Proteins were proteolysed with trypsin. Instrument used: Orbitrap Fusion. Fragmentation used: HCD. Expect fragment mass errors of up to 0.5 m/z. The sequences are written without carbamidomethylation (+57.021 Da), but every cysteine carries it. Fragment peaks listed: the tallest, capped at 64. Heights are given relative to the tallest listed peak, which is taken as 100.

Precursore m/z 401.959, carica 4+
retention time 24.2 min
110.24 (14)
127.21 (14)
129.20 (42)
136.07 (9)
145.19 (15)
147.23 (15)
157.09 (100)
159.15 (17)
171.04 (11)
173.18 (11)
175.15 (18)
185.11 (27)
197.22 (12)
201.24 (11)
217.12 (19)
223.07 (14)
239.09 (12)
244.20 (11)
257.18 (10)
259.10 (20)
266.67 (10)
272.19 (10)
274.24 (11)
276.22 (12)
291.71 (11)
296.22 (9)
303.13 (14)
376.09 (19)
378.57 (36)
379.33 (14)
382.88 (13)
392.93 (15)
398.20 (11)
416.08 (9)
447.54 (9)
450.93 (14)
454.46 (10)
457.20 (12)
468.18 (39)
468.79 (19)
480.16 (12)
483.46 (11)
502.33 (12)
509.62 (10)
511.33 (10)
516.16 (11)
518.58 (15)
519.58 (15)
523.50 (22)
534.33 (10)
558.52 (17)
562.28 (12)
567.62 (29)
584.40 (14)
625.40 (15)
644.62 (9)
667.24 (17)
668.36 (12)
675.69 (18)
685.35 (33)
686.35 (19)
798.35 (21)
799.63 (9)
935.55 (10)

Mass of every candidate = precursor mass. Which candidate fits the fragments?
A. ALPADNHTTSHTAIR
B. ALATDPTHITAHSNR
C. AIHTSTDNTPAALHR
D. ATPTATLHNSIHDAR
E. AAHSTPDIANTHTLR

Answer: B, ALATDPTHITAHSNR.

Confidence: 0.99
Fragment annotation: 175.15: y1, 145.19: y2++, 376.09: y3, 584.40: y5, 685.35: y6, 798.35: y7, 935.55: y8, 468.18: y8++, 378.57: y10+++, 185.11: b2, 511.33: b10++, 157.09: a2 or y1-H2O, 686.35: y6 13C